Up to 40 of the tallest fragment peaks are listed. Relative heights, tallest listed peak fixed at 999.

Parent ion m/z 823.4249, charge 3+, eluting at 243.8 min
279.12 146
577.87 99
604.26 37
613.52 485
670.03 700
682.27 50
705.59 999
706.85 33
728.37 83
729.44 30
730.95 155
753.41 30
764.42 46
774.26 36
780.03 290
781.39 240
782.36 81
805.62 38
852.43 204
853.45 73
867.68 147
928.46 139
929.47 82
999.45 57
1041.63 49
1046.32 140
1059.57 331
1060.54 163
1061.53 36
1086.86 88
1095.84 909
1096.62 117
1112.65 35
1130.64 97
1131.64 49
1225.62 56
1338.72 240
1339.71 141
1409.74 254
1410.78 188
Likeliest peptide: [TMT6plex]-NTPWPEAEAIAPQVGNDAVFL (0.90)
Modifications: a TMT 6/10/11-plex tag on the N-terminus
Theoretical neutral mass: 2467.2586 Da
Precursor error: -2.3 ppm
Backbone bonds with an ion: 8 of 20
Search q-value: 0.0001
Protein match: Eukaryotic translation initiation factor 3 subunit L (Eif3l, A0A8I5ZLD0)
Peptide ends: one end was not made by the enzyme
Order not fixed by the main ion series: N1-W4, P5-E8, P12-V14, G15-A18, F20-L21
Identified fragments:
y2: 279.12
b8²⁺: 577.87
b9²⁺ or y12-H2O²⁺: 613.52
b10²⁺: 670.03
b11²⁺: 705.59
b4: 728.37
b4+i: 729.44
b14²⁺: 867.68
y10-H2O: 1041.63
b18²⁺: 1046.32
y10: 1059.57
y10+i: 1060.54
b19-H2O²⁺: 1086.86
b19²⁺: 1095.84
y11-H2O: 1112.65
y11: 1130.64
y11+i: 1131.64
b9: 1225.62
b10: 1338.72
b10+i: 1339.71
b11: 1409.74
b11+i: 1410.78

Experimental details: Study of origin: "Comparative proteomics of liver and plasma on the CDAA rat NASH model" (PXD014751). Species of origin: Rattus norvegicus. Recorded for this sample: strain: Han Wistar (RjHan:WI); time: 12 weeks on diet; diet: CDAA and CSAA animals mixed in one TMT plex. Cleaved with trypsin. Tandem mass spectra were obtained on Orbitrap Fusion Lumos by means of CID fragmentation. Low-resolution MS/MS; allow 0.5 m/z on fragment masses.